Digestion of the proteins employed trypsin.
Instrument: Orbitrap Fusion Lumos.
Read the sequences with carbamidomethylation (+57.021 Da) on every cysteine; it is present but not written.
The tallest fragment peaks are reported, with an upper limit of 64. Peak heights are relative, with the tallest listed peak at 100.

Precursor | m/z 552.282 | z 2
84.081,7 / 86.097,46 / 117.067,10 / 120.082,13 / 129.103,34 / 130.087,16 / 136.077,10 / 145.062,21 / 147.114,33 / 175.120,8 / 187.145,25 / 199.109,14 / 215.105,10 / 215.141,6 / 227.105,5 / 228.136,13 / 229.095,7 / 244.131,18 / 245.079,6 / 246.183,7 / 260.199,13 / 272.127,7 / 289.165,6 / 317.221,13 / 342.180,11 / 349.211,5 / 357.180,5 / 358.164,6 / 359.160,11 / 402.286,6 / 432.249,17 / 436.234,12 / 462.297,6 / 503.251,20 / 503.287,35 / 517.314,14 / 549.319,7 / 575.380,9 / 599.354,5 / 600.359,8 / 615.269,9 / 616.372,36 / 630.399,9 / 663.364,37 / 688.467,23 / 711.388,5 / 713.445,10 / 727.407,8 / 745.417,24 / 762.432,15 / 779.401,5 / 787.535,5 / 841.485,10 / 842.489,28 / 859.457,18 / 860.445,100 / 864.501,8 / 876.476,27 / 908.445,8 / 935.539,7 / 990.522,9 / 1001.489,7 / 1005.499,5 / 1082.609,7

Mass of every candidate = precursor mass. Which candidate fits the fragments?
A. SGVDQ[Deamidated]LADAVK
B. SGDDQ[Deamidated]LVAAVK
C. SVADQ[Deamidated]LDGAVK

Candidate A.

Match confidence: 99%
Explained peaks:
  84.081 immonium K-NH3
  86.097 immonium L/I
  117.067 a2
  129.103 y1-H2O
  130.087 y1-NH3
  145.062 b2
  147.114 y1
  215.105 int. VD
  244.131 b3
  245.079 int. DQ[Deamidated]
  246.183 y2
  272.127 int. GVD
  317.221 y3
  357.180 int. ADAV
  358.164 int. DQ[Deamidated]L
  359.160 b4
  432.249 y4
  503.287 y5
  616.372 y6
  727.407 y7-H2O
  745.417 y7
  860.445 y8